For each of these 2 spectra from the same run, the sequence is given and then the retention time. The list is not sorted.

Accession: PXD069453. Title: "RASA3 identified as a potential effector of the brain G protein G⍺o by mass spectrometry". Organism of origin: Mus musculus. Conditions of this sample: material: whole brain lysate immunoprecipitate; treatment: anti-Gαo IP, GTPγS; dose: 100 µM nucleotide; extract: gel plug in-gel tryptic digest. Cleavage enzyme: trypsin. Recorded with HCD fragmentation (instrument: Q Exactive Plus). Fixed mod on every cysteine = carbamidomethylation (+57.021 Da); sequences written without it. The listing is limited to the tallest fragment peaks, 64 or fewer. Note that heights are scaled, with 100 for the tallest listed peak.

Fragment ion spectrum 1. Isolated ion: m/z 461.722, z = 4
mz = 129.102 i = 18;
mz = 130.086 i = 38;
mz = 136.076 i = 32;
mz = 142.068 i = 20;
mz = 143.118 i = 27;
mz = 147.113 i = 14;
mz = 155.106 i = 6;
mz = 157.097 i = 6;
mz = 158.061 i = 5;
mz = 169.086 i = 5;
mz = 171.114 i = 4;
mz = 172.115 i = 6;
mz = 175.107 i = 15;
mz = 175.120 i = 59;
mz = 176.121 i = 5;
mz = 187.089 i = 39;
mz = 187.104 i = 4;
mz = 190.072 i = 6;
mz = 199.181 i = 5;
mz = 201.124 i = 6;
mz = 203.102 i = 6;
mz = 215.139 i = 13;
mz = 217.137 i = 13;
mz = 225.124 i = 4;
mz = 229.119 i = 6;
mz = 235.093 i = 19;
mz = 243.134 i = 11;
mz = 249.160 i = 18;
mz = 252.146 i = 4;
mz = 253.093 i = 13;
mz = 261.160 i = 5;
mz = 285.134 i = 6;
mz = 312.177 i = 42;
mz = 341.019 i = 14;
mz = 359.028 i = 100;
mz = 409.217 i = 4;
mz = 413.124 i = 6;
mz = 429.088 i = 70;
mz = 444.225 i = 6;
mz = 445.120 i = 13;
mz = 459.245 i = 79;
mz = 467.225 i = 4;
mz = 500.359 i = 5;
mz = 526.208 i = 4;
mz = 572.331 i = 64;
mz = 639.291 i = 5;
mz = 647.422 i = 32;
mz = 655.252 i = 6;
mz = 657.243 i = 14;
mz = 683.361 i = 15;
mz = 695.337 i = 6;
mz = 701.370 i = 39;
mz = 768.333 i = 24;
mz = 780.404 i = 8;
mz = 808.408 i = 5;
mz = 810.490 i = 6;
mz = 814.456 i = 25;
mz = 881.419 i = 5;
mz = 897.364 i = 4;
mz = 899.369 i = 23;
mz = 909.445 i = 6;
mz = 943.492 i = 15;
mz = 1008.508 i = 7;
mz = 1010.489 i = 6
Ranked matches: {"MMLDHCLELQ[Deamidated]LFHR": 0.99}
Peak annotations:
175.120  y1
312.177  y2
459.245  y3
572.331  y4
701.370  y5
814.456  y6
943.492  y7
235.093  a2
413.124  internal DHC
526.208  internal LDHC
176.121  y1 isotope
Elution time: 136.7 minutes

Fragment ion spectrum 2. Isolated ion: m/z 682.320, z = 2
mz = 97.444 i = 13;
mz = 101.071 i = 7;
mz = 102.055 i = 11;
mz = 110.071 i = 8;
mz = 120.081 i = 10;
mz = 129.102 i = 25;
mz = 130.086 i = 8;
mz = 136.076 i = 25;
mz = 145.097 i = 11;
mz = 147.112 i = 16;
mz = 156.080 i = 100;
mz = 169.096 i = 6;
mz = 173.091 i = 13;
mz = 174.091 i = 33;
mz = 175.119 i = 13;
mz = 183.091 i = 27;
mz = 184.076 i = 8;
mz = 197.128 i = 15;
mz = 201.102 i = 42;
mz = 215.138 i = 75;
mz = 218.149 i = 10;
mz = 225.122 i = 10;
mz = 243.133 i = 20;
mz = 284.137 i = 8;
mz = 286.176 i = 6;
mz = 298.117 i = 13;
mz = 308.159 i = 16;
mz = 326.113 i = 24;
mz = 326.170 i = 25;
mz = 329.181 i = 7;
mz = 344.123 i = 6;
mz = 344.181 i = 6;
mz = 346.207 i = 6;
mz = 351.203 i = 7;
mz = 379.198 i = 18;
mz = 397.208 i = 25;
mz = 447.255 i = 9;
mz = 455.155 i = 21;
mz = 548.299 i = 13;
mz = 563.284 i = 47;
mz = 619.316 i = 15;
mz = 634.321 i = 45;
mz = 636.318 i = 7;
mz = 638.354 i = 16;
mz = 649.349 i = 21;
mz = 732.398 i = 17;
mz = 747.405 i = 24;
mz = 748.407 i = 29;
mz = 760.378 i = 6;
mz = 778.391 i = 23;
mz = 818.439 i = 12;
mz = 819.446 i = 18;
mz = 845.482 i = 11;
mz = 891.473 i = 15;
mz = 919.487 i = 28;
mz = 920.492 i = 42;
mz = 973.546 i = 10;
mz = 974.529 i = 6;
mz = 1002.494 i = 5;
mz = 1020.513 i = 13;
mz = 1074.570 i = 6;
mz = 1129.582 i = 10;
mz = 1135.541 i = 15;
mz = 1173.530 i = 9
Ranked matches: {"[Acetyl]-WDELETTTQAK": 0.85, "other": 0.15}
Peak annotations:
147.112  y1
218.149  y2
346.207  y3
447.255  y4
548.299  y5
649.349  y6
778.391  y7
891.473  y8
1020.513  y9
1135.541  y10
344.123  b2
129.102  y1-H2O
130.086  y1-NH3
329.181  y3-NH3
760.378  y7-H2O
326.113  b2-H2O
455.155  b3-H2O
201.102  a1
326.170  internal LET-H2O
344.181  internal LET
101.071  imm. Q
102.055  imm. E
Elution time: 75.1 minutes